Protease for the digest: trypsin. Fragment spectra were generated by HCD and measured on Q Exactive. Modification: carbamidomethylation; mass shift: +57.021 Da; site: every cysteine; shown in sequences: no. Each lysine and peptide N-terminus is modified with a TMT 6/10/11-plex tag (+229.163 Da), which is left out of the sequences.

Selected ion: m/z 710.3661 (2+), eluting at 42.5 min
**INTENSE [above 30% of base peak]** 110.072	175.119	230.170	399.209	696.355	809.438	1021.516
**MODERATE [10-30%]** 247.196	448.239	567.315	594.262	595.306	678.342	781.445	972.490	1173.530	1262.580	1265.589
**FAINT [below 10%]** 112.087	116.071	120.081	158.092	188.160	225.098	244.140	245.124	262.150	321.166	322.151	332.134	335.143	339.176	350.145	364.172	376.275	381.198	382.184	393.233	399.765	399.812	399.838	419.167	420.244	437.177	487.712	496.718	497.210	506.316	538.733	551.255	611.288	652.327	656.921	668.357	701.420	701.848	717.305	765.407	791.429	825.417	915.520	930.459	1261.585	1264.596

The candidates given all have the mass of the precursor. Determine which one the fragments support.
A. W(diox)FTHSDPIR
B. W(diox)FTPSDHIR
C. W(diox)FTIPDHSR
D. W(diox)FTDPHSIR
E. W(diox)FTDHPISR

Best fit: C

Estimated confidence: 0.90
Peak annotations: 110.07 is H immonium, 112.09 is R-NH3 immonium, 120.08 is F immonium, 158.09 is y1-NH3, 175.12 is y1, 225.10 is int. HS, 230.17 is intact tag, 244.14 is y2-H2O, 245.12 is y2-NH3, 262.15 is y2, 350.15 is int. PDH, 381.20 is y3-H2O, 382.18 is y3-NH3, 399.21 is y3, 420.24 is a1, 437.18 is int. PDHS, 448.24 is b1, 497.21 is y4-NH3, 567.32 is a2, 594.26 is y5-NH3, 595.31 is b2, 611.29 is y5, 668.36 is a3, 678.34 is b3-H2O, 696.36 is b3, 701.85 is prec-NH3 2+, 781.45 is a4, 791.43 is b4-H2O, 809.44 is b4, 825.42 is y7, 972.49 is y8, 1021.52 is b6